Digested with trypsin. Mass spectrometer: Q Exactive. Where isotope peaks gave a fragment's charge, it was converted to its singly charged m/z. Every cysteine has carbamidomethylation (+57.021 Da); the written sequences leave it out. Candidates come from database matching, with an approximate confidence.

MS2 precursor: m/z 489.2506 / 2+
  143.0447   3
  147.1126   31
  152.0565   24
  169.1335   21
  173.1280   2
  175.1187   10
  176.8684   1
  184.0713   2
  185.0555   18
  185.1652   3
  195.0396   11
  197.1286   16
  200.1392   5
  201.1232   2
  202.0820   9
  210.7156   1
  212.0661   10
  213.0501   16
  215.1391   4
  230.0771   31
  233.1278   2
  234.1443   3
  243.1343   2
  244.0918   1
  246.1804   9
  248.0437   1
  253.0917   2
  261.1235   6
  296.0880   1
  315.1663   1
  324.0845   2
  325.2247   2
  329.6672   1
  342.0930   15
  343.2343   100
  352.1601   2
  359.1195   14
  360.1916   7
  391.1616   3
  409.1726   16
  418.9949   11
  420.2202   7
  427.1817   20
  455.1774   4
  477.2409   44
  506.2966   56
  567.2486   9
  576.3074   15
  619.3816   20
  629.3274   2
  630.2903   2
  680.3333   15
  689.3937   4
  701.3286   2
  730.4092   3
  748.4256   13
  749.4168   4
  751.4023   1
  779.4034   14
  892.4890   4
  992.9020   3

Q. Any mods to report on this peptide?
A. None to report.

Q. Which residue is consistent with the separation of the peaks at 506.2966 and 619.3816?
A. The difference is 113.0850, which corresponds to leucine or isoleucine (L/I), residue mass 113.0841.

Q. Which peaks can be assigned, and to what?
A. 147.1126 = y1, 246.1804 = y2, 343.2343 = y3, 506.2966 = y4, 619.3816 = y5, 748.4256 = y6, 230.0771 = b2, 359.1195 = b3, 325.2247 = y3-H2O, 730.4092 = y6-H2O, 212.0661 = b2-H2O, 213.0501 = b2-NH3, 342.0930 = b3-NH3, 455.1774 = b4-NH3, 202.0820 = a2, 169.1335 = int(PV-CO), 197.1286 = int(PV), 215.1391 = int(EL-CO), 233.1278 = int(YP-CO), 243.1343 = int(EL), 244.0918 = int(NE), 261.1235 = int(YP), 360.1916 = int(YPV)

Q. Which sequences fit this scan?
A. DNELYPVK - 99%

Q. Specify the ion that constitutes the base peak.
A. Ion: y3. m/z: 343.2343. Corresponds to the last 3 residues (PVK), charge 1+.

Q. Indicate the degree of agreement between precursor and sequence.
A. The theoretical m/z is 489.2506, which gives an error of +0.1 ppm.

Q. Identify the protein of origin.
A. Ribosome biogenesis protein BOP1 homolog (Y48B6A.1, Q9U2A9), residues 627 to 634.

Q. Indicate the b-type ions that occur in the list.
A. b2 and b3.